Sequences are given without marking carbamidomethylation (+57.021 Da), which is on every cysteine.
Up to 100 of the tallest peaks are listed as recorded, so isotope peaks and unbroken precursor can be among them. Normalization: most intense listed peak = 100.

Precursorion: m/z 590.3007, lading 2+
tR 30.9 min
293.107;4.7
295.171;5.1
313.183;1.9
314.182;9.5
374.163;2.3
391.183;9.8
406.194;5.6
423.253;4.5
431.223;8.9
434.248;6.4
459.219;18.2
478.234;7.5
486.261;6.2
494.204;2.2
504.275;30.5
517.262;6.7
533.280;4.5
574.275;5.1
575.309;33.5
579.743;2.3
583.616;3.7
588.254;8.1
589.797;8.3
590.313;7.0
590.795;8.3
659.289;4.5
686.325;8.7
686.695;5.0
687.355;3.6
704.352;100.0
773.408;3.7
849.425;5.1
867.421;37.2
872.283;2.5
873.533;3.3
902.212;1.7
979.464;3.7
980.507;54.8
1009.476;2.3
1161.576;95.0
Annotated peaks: 504.275 y4, 575.309 y5 +A, 704.352 y6 +E, 867.421 y7 +Y, 980.507 y8 +L, 313.183 b3 +QAL, 374.163 y3-NH3, 486.261 y4-H2O, 849.425 y7-H2O, 517.262 y9-H2O 2+, 295.171 b3-H2O, 459.219 b4-NH3, 588.254 b5-NH3, 659.289 b6-NH3, 406.194 internal LYE
Candidate: QALYEAIESR, 99%
Calculated monoisotopic mass: 1178.5932 Da
Intensity explained: 59%
Precursor neutral mass: 1178.587 Da
Stretches of unproven order: Q1-A2, I7-R10

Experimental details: The peptides come from proteins digested with trypsin.